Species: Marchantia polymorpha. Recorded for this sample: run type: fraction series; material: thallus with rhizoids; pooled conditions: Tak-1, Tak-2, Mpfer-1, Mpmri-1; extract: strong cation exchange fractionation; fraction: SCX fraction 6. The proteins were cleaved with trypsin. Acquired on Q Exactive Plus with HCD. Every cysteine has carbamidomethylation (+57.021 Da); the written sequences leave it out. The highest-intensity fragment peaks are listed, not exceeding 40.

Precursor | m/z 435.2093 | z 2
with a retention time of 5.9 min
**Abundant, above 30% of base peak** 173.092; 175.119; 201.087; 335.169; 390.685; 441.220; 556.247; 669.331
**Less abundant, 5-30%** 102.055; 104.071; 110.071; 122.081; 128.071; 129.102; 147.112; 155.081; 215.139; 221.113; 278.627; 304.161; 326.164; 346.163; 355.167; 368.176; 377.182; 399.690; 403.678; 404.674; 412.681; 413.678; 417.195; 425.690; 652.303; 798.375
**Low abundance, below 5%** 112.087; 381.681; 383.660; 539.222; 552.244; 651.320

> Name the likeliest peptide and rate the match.
AELDHER [0.99]

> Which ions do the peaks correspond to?
a(2) = 173.092, y(5) = 669.331, b(2) = 201.087, y(3) = 441.220, y(4) = 556.247, y(5)(2+) = 335.169, y(1) = 175.119, y(6)-H2O(2+) = 390.685, imm(E) = 102.055, y(6)(2+) = 399.690, y(2) = 304.161, y(4)(2+) = 278.627, y(6) = 798.375, y(5)-H2O(2+) = 326.164, imm(H) = 110.071, y(5)-NH3 = 652.303, y(5)-H2O = 651.320, imm(R-NH3) = 112.087, y(4)-NH3 = 539.222

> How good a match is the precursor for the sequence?
The error is +0.2 ppm, given a calculated m/z of 435.2092.